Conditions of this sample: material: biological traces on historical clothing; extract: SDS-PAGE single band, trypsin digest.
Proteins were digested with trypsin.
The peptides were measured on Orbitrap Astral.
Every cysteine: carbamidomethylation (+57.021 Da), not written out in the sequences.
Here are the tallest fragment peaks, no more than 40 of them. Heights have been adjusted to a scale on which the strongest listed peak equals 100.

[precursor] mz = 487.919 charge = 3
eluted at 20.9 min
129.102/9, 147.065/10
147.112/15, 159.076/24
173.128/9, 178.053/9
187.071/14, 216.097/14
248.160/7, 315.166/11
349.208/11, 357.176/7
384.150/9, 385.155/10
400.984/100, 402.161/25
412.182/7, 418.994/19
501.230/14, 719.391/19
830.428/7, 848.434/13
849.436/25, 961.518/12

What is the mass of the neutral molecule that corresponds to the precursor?
1460.735 Da = 3 × (m/z − 1.00728).

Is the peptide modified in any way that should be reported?
Negative.

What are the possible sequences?
DASGAVIEEQITTK
Match confidence: 99%
Also possible: none in contention

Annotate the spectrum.
129.102 [y1-H2O], 147.112 [y1], 159.076 [a2], 187.071 [b2], 216.097 [int ASG], 248.160 [y2], 315.166 [int SGAV], 349.208 [y3], 384.150 [b5-H2O], 402.161 [b5], 501.230 [b6], 719.391 [y6], 830.428 [y7-H2O], 848.434 [y7], 961.518 [y8]

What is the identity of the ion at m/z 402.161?
The peak at m/z 402.161 comes from b5, that is, the first 5 residues (DASGA), charge 1+.

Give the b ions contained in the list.
b2, b5 and b6.

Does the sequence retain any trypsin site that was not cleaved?
None.

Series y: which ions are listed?
y1, y2, y3, y6, y7 and y8.